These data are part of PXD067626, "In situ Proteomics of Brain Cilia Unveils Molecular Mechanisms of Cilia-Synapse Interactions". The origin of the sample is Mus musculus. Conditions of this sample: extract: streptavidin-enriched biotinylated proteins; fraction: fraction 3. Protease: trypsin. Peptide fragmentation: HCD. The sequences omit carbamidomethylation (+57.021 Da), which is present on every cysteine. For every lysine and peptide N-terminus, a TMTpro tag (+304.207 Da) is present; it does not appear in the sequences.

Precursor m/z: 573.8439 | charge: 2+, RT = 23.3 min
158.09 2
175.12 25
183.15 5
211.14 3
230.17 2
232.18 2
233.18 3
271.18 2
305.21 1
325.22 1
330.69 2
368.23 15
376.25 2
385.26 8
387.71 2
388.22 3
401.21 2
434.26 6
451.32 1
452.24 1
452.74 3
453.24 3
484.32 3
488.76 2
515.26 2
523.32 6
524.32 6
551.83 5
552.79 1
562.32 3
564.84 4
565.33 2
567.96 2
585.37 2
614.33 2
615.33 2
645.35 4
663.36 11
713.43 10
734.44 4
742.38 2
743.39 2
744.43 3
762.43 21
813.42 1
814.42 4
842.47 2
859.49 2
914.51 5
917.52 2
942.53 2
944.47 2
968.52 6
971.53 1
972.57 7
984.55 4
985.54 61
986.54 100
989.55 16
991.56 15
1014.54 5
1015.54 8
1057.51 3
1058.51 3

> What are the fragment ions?
- y1+, 175.12
- y3+, 385.26
- y4+, 484.32
- y5+, 585.37
- y6+, 713.43
- b1+, 434.26
- b2+, 562.32
- b3+, 663.36
- b4+, 762.43
- b5+, 859.49
- b6+, 972.57
- y1-NH3+, 158.09
- y2-NH3+, 271.18
- y3-NH3+, 368.23
- b3-H2O+, 645.35
- a4+, 734.44
- parent-H2O++, 564.84
- parent-NH3++, 565.33
- intact tag, 305.21

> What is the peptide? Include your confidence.
EQTVPIR
Conf.: 99%
Further peaks fit a co-eluting peptide: AFHNEAQVNPER [z=3] - y3+ 401.21, y4+ 515.26, b2+ 523.32, y5+ 614.33, y6+ 742.38, y7+ 813.42